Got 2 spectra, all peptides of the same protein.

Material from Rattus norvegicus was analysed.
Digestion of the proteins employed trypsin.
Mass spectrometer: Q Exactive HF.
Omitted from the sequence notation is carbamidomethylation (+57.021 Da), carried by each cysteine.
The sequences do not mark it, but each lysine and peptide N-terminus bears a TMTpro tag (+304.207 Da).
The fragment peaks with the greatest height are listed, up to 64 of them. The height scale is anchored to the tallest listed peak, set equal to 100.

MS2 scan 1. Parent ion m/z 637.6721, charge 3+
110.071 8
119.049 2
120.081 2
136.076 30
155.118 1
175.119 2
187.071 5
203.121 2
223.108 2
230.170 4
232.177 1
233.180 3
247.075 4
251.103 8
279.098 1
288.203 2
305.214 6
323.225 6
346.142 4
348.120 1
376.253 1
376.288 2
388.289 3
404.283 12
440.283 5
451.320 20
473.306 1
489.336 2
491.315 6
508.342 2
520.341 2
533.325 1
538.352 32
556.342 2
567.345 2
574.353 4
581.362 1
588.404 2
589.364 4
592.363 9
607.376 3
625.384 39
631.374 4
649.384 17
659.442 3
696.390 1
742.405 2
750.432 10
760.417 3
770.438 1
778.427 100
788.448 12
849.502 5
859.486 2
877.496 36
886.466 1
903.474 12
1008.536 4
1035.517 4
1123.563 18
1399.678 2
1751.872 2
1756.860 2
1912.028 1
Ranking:
  VSTGEVMDYSSK (99%)
Peak labels: imm Y at 136.076, int(GE) at 187.071, int(YS-CO) at 223.108, int(MD) at 247.075, int(YS) at 251.103, int(DY) at 279.098, tag ion at 305.214, int(VMD) at 346.142, a1 at 376.288, b1 at 404.283, y1 at 451.320, b2-H2O at 473.306, b2 at 491.315, y2-H2O at 520.341, y2 at 538.352, b3-H2O at 574.353, b3 at 592.363, y3-H2O at 607.376, y3 at 625.384, b4-H2O at 631.374, b4 at 649.384, a5 at 750.432, b5-H2O at 760.417, y4-H2O at 770.438, b5 at 778.427, y4 at 788.448, a6 at 849.502, b6-H2O at 859.486, b6 at 877.496, y5 at 903.474, b7 at 1008.536, b8 at 1123.563

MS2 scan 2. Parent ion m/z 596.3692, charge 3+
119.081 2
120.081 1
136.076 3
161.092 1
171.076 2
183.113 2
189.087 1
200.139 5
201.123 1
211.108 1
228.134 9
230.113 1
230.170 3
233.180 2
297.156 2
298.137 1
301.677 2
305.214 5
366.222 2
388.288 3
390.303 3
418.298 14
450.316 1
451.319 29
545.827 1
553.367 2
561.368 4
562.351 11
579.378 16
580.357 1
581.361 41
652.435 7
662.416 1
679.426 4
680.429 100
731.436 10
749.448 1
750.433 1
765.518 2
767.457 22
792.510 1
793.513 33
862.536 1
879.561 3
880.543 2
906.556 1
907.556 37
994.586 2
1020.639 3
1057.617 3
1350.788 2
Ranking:
  LYVINISTQK (99%)
Peak labels: imm Y at 136.076, int(ST-CO) at 161.092, int(ST-H2O) at 171.076, int(IS-H2O) at 183.113, int(ST) at 189.087, int(IN-CO) at 200.139, int(IS) at 201.123, int(IN) at 228.134, int(TQ) at 230.113, tag ion at 305.214, a1 at 390.303, b1 at 418.298, y1 at 451.319, y7-NH3²⁺ at 545.827, a2 at 553.367, y2-H2O at 561.368, y2-NH3 at 562.351, y2 at 579.378, b2 at 581.361, a3 at 652.435, b3-H2O at 662.416, b3 at 680.429, y4-H2O at 749.448, y4-NH3 at 750.433, a4 at 765.518, y4 at 767.457, b4 at 793.513, y5-H2O at 862.536, a5 at 879.561, y5 at 880.543, b5 at 907.556, y6 at 994.586, b6 at 1020.639

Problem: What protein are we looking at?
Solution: Protein piccolo (Pclo, Q9JKS6).